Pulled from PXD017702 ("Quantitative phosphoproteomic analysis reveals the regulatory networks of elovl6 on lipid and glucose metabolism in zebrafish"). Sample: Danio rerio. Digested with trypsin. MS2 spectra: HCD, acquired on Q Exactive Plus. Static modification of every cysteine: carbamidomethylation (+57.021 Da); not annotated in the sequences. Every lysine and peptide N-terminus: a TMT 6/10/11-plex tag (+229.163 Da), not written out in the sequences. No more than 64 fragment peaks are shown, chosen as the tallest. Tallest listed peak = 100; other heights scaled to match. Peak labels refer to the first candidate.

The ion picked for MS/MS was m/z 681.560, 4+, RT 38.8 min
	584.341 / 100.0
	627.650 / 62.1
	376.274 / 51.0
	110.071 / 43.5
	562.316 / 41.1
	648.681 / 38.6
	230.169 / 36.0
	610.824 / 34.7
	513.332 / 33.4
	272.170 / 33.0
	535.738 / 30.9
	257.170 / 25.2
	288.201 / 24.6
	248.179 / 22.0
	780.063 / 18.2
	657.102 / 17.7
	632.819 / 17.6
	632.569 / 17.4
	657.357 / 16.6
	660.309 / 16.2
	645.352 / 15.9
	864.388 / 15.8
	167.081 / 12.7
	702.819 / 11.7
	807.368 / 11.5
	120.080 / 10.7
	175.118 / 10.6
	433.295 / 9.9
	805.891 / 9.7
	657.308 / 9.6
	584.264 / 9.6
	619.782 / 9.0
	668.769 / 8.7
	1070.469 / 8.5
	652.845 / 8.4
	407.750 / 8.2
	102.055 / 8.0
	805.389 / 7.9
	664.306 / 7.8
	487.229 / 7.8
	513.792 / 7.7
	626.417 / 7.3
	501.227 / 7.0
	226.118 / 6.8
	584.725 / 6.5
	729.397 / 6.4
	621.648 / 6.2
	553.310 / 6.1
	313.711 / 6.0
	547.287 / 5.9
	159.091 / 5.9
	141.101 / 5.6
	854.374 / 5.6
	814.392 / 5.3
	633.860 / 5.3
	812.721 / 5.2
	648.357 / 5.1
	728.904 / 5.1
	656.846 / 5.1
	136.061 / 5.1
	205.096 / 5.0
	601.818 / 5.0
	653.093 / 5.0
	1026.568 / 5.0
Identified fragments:
- 376.27: y1 +K
- 513.33: y2 +H
- 257.17: y2^2+
- 626.42: y3 +L
- 313.71: y3^2+
- 407.75: y5^2+ +ST
- 272.17: y5^3+
- 1026.57: y7 +PD
- 513.79: y7^2+
- 562.32: y8^2+ +P
- 547.29: b2 +WM
- 807.37: b4 +ME
- 864.39: b5 +G
- 501.23: b6^2+ +H
- 584.73: b7^2+ +S[Phospho]
- 668.77: b9^2+ +PA
- 553.31: y8-H2O^2+
- 645.35: y10-H3PO4^2+
- 729.40: y12-H3PO4^2+
- 1070.47: b7-H3PO4
- 535.74: b7-H3PO4^2+
- 584.26: b8-H3PO4^2+
- 619.78: b9-H3PO4^2+
- 102.06: imm. E
- 110.07: imm. H
- 159.09: imm. W
- 230.17: cleaved tag
First choice: WMMEGHS[Phospho]PAPS[Phospho]PPDSTLHK (99%)
Mods: phosphorylation on S7 and phosphorylation on S11
Calculated monoisotopic mass: 2722.2092 Da
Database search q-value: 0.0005
Protein: Trinucleotide repeat-containing gene 6B protein (tnrc6ba, A0AB32U183)
Taxon: Danio rerio
Measured neutral mass: 2722.211 Da
Order not shown by the fragments: W1-M2, M3-E4, P8-A9, P10-S11, P13-D14, S15-T16